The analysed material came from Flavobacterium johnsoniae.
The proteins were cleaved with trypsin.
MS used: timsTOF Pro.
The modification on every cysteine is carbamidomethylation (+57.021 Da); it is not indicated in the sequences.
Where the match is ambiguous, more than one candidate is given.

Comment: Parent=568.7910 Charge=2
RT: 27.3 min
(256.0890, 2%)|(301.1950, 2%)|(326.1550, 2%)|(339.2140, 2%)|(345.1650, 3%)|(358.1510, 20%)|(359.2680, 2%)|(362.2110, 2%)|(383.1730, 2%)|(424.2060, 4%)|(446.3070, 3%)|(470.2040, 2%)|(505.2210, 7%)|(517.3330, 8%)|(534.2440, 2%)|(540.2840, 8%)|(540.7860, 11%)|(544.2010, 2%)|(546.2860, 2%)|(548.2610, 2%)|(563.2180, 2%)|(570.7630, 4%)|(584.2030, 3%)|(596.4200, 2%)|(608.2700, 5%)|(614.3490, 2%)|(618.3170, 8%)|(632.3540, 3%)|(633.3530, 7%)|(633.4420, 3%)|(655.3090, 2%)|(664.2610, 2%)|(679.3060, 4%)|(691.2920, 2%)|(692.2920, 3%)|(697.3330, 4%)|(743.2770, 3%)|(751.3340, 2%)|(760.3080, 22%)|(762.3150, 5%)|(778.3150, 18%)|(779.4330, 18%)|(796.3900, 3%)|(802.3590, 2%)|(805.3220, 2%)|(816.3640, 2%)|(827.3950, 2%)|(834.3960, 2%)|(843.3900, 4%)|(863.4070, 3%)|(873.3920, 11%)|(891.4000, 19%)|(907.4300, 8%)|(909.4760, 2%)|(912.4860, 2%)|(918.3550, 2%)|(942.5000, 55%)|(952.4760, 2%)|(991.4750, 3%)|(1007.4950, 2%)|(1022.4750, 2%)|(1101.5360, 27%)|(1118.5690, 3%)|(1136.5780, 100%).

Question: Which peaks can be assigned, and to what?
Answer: y3 (359.2680), y5 (517.3330), y6 (632.3540), y7 (779.4330), y8 (942.5000), y9^2 (540.2840), b3 (358.1510), b4 (505.2210), b6 (691.2920), b7 (778.3150), b8 (891.4000), y6-18 (614.3490), b7-18 (760.3080), b8-18 (873.3920), a8 (863.4070), prec (1136.5780), y9^2 isotope (540.7860)

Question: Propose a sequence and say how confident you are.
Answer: GHYFDASLVK
Confidence: confident, 99%

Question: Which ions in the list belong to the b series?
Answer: b3, b4, b6, b7 and b8.

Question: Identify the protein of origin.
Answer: cysteine desulfurase (Fjoh_4655, A5FAW9), residues 238 to 247.

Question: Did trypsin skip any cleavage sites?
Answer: There are none.

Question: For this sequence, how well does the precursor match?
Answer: m/z calculated: 568.7904. Resulting error: +1.1 ppm.